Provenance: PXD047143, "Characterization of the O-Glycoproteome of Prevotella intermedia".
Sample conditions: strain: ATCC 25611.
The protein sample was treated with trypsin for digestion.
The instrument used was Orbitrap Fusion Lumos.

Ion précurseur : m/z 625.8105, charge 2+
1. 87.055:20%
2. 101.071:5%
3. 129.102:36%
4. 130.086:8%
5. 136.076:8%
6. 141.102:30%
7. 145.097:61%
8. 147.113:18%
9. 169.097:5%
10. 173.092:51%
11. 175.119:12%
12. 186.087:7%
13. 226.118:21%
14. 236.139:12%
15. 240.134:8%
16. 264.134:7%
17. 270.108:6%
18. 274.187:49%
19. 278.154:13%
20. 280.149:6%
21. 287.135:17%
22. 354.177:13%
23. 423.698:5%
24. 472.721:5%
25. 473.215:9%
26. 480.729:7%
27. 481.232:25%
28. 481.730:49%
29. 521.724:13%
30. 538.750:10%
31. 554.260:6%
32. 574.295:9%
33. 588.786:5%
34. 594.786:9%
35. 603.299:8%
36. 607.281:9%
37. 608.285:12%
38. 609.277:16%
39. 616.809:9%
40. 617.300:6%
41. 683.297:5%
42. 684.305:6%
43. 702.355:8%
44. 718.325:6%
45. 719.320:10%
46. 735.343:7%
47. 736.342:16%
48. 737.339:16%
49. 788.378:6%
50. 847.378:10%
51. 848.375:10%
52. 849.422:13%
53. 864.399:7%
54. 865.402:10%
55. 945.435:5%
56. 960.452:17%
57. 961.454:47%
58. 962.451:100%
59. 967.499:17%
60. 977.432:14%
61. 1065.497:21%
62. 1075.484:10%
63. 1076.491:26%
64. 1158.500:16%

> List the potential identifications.
K(cam)TDFQANDVR
Confidence in the match: probable
Alternatives: none close

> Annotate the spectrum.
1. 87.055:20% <imm N>
2. 101.071:5% <imm Q>
3. 129.102:36% <none>
4. 130.086:8% <none>
5. 136.076:8% <none>
6. 141.102:30% <none>
7. 145.097:61% <none>
8. 147.113:18% <none>
9. 169.097:5% <none>
10. 173.092:51% <none>
11. 175.119:12% <y1>
12. 186.087:7% <none>
13. 226.118:21% <none>
14. 236.139:12% <none>
15. 240.134:8% <none>
16. 264.134:7% <none>
17. 270.108:6% <none>
18. 274.187:49% <y2>
19. 278.154:13% <none>
20. 280.149:6% <none>
21. 287.135:17% <none>
22. 354.177:13% <none>
23. 423.698:5% <none>
24. 472.721:5% <none>
25. 473.215:9% <none>
26. 480.729:7% <none>
27. 481.232:25% <none>
28. 481.730:49% <none>
29. 521.724:13% <none>
30. 538.750:10% <b9++>
31. 554.260:6% <none>
32. 574.295:9% <y5>
33. 588.786:5% <none>
34. 594.786:9% <none>
35. 603.299:8% <none>
36. 607.281:9% <none>
37. 608.285:12% <none>
38. 609.277:16% <none>
39. 616.809:9% <p-H2O++>
40. 617.300:6% <p-NH3++>
41. 683.297:5% <none>
42. 684.305:6% <none>
43. 702.355:8% <y6>
44. 718.325:6% <none>
45. 719.320:10% <none>
46. 735.343:7% <none>
47. 736.342:16% <none>
48. 737.339:16% <none>
49. 788.378:6% <none>
50. 847.378:10% <none>
51. 848.375:10% <none>
52. 849.422:13% <y7>
53. 864.399:7% <none>
54. 865.402:10% <none>
55. 945.435:5% <none>
56. 960.452:17% <none>
57. 961.454:47% <none>
58. 962.451:100% <none>
59. 967.499:17% <none>
60. 977.432:14% <b8>
61. 1065.497:21% <y9>
62. 1075.484:10% <none>
63. 1076.491:26% <b9>
64. 1158.500:16% <none>

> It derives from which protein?
Probable zinc protease pqqL (PI172_0425, A0AAD1BGP7), residues 545 to 554 (other genes whose proteins hold it: 12).

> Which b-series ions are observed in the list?
b8 and b9.